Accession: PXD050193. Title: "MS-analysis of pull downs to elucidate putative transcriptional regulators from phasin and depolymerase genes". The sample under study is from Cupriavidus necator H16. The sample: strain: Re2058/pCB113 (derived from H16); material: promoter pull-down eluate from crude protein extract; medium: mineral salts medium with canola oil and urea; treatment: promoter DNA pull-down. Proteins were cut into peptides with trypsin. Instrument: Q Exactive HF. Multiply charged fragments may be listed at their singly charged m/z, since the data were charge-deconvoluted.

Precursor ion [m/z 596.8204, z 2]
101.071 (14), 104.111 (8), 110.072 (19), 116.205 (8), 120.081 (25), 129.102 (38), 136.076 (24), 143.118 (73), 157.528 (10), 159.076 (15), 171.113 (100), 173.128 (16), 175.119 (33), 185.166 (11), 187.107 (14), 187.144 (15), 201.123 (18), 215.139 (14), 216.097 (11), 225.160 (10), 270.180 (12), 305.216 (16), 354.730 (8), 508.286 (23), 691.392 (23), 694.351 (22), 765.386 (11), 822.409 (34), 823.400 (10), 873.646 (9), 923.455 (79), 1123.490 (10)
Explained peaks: {"120.08": "F immonium", "143.12": "a2", "159.08": "int TG", "171.11": "b2", "173.13": "int VT-28", "175.12": "y1", "187.11": "int SV", "201.12": "int VT", "270.18": "b3", "508.29": "y4", "694.35": "y6", "765.39": "y7", "822.41": "y8", "923.46": "y9"}
Peptide candidates:
  VAVTGAADSVFR (99%)
Modifications: none | Elemental formula: C52H85N15O17 | Bonds covered: 7 of 11 | Protein match: Carbon monoxide dehydrogenase homolog, medium chain (coxM1, Q0KEI4) | Position in protein: 199-210 | Taxon: Cupriavidus necator